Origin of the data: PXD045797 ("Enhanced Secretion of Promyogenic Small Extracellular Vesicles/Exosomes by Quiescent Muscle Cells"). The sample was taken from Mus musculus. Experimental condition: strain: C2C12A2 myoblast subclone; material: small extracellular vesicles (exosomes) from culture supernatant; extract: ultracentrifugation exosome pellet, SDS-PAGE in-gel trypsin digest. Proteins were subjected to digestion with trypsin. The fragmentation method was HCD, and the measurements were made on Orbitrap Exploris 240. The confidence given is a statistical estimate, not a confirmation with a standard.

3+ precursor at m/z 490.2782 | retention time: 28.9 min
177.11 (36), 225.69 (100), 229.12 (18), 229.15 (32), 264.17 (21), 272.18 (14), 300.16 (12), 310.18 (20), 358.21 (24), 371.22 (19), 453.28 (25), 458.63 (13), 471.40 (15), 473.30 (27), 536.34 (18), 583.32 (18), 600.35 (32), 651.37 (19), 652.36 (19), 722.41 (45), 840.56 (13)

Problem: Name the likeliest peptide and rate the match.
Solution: NKPLFFADILYK
Match probability: 0.99

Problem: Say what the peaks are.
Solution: 300.16 = internal-ADI; 310.18 = y2; 358.21 = internal-PLF; 453.28 = b4; 536.34 = y4; 583.32 = b5-NH3; 600.35 = b5; 651.37 = y5; 722.41 = y6